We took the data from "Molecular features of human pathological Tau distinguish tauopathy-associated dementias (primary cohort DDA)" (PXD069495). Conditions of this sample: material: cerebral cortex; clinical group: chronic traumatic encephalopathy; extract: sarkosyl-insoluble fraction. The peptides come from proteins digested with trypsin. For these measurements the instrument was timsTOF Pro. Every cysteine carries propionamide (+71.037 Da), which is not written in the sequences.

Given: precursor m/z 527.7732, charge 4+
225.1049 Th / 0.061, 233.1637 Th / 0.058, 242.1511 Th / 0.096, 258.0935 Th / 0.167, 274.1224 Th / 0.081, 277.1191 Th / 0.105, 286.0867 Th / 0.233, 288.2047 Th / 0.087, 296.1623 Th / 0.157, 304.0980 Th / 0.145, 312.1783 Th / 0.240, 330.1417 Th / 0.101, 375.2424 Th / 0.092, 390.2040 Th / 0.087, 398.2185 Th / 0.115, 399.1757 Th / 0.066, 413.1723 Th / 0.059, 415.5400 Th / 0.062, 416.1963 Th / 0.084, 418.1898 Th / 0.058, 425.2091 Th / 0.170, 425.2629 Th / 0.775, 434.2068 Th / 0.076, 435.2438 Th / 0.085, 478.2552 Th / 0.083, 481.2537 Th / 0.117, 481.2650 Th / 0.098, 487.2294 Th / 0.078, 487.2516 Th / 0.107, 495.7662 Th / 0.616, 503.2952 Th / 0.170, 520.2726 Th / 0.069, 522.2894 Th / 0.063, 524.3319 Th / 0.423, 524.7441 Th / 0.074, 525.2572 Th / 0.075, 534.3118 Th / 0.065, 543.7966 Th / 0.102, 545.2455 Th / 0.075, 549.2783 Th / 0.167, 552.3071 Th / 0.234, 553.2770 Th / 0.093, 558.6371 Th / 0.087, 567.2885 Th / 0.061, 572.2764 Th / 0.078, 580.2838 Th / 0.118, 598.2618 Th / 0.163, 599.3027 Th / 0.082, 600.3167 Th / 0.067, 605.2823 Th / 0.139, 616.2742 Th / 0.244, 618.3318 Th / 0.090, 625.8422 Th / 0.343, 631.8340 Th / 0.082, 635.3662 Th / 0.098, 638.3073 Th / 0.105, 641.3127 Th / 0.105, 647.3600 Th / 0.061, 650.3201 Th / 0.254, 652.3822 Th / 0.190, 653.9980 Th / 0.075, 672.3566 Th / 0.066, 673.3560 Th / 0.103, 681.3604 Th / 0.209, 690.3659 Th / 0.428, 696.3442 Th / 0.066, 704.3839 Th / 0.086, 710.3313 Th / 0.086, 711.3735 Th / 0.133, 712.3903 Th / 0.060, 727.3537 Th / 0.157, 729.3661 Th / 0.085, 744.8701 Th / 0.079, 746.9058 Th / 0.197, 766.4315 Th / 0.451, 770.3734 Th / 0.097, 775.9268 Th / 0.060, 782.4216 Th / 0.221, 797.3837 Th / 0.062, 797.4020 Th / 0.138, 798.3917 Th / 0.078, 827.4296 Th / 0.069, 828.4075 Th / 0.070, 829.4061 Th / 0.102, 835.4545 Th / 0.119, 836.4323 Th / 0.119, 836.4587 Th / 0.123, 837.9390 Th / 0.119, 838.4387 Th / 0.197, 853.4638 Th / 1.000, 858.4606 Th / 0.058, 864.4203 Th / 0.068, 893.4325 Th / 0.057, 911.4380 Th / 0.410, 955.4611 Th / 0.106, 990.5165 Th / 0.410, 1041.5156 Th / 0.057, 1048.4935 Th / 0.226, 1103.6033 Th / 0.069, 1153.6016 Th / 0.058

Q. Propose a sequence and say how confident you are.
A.
1) ECLQALEFLHSNQVIHR (confident, 99%)

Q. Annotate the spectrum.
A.
y2	312.18
y3	425.26
y4	524.33
y5	652.38
y6	766.43
y7	853.46
y8	990.52
y8 2+	495.77
y9	1103.60
y9 2+	552.31
y10 2+	625.84
y11 2+	690.37
y12 2+	746.91
y13 2+	782.42
b2	304.10
b4	545.25
b5	616.27
b6	729.37
y5-NH3	635.37
y7-H2O	835.45
y7-NH3	836.43
y8-NH3 2+	487.25
y9-NH3 2+	543.80
y11-H2O 2+	681.36
y14-NH3 2+	837.94
b2-H2O	286.09
b3-H2O	399.18
b5-H2O	598.26
int(LQ)	242.15
int(EF)	277.12
int(SNQ)	330.14
int(LEF)	390.20
int(FLH)	398.22
int(CLQ)	416.20
y7-H2O iso1	836.46
y14-NH3 2+ iso1	838.44

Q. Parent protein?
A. Serine/threonine-protein kinase PAK 1 (PAK1, Q13153), residues 372 to 388.